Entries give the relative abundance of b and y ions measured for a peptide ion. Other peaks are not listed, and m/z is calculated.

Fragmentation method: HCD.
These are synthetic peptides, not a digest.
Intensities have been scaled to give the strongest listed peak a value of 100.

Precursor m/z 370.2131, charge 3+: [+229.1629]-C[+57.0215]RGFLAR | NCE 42
175.119|100.0 <y1+>
246.156|32.0 <y2+>
273.655|8.0 <b2++>
302.165|13.0 <b3++>
359.240|29.0 <y3+>
375.700|7.0 <b4++>
390.201|17.0 <b1+>
432.242|6.0 <b5++>
506.309|11.0 <y4+>
546.302|5.0 <b2+>
563.330|29.0 <y5+>
750.392|3.0 <b4+>

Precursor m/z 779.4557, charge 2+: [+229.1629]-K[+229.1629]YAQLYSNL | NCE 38
246.145|6.0 <y2+>
333.177|2.0 <y3+>
475.297|100.0 <b4++>
531.839|68.0 <b5++>
587.428|10.0 <b1+>
613.371|32.0 <b6++>
656.887|18.0 <b7++>
713.908|9.0 <b8++>
750.491|5.0 <b2+>
821.529|7.0 <b3+>
949.587|16.0 <b4+>
1062.671|9.0 <b5+>
1225.734|3.0 <b6+>
1312.767|1.0 <b7+>

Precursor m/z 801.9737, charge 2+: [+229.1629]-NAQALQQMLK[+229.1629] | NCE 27
344.213|43.0 <b1+>
376.276|100.0 <y1+>
415.250|49.0 <b2+>
489.360|38.0 <y2+>
543.309|61.0 <b3+>
614.346|56.0 <b4+>
620.400|38.0 <y3+>
727.430|52.0 <b5+>
748.459|48.0 <y4+>
855.489|32.0 <b6+>
876.517|46.0 <y5+>
983.547|35.0 <b7+>
989.602|31.0 <y6+>
1060.639|36.0 <y7+>
1188.697|16.0 <y8+>
1227.672|32.0 <b9+>
1259.734|24.0 <y9+>

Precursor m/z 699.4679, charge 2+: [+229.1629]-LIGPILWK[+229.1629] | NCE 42
343.254|100.0 <b1+>
376.276|41.0 <y1+>
456.338|28.0 <b2+>
513.360|19.0 <b3+>
562.355|30.0 <y2+>
610.413|2.0 <b4+>
675.439|18.0 <y3+>
723.497|11.0 <b5+>
788.523|2.0 <y4+>
836.581|7.0 <b6+>
885.576|7.0 <y5+>
942.597|12.0 <y6+>
1022.660|1.0 <b7+>
1055.682|5.0 <y7+>

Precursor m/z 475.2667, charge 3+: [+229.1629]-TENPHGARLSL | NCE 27
110.071|11.0 <H immonium>
132.102|8.0 <y1+>
219.134|5.0 <y2+>
331.218|4.0 <b1+>
377.222|16.0 <y7++>
404.711|23.0 <b5++>
425.748|29.0 <y8++>
433.222|7.0 <b6++>
460.260|27.0 <b2+>
468.740|2.0 <b7++>
482.770|3.0 <y9++>
546.791|2.0 <b8++>
559.356|6.0 <y5+>
574.303|97.0 <b3+>
616.378|100.0 <y6+>
646.849|3.0 <b10++>
671.356|5.0 <b4+>
753.437|18.0 <y7+>
850.489|3.0 <y8+>

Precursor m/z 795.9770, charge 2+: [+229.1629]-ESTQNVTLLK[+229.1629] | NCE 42
359.213|85.0 <b1+>
376.276|100.0 <y1+>
446.245|50.0 <b2+>
489.360|55.0 <y2+>
547.292|38.0 <b3+>
602.444|25.0 <y3+>
675.351|48.0 <b4+>
703.492|31.0 <y4+>
789.394|82.0 <b5+>
802.560|10.0 <y5+>
888.462|29.0 <b6+>
916.603|6.0 <y6+>
989.510|24.0 <b7+>
1044.661|2.0 <y7+>
1102.594|6.0 <b8+>
1215.678|2.0 <b9+>
1232.741|3.0 <y9+>

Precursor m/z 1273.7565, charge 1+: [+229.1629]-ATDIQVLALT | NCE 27
301.207|2.0 <b1+>
402.255|2.0 <b2+>
517.282|21.0 <b3+>
630.366|17.0 <b4+>
758.425|38.0 <b5+>
857.493|70.0 <b6+>
970.577|76.0 <b7+>
1041.614|100.0 <b8+>
1154.698|86.0 <b9+>

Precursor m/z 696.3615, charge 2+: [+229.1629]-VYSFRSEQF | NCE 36
166.086|25.0 <y1+>
294.145|4.0 <y2+>
329.239|66.0 <b1+>
441.755|25.0 <b5++>
485.271|7.0 <b6++>
492.302|37.0 <b2+>
549.793|61.0 <b7++>
579.334|58.0 <b3+>
613.822|30.0 <b8++>
666.321|7.0 <y5+>
726.402|40.0 <b4+>
813.389|19.0 <y6+>
900.421|30.0 <y7+>
1063.484|100.0 <y8+>

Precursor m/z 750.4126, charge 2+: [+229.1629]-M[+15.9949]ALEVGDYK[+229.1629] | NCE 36
376.276|20.0 <y1+>
377.206|11.0 <b1+>
448.243|8.0 <b2+>
539.339|100.0 <y2+>
561.327|7.0 <b3+>
654.366|9.0 <y3+>
690.369|10.0 <b4+>
711.387|42.0 <y4+>
789.438|5.0 <b5+>
810.456|28.0 <y5+>
846.459|1.0 <b6+>
939.498|21.0 <y6+>
961.486|12.0 <b7+>
1052.583|16.0 <y7+>
1123.620|24.0 <y8+>

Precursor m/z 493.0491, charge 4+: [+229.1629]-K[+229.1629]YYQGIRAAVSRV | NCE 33
456.612|33.3 <b7+++>
457.281|33.3 <b3++>
549.821|100.0 <b5++>
602.362|33.3 <y6+>
606.363|33.3 <b6++>

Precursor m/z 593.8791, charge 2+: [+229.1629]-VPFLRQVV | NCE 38
118.086|4.0 <y1+>
217.155|4.0 <y2+>
329.239|91.0 <b1+>
345.213|1.0 <y3+>
421.776|28.0 <b5++>
426.291|1.0 <b2+>
429.763|2.0 <y7++>
485.805|11.0 <b6++>
501.314|3.0 <y4+>
535.340|8.0 <b7++>
573.360|23.0 <b3+>
614.398|5.0 <y5+>
686.444|13.0 <b4+>
761.467|3.0 <y6+>
858.520|100.0 <y7+>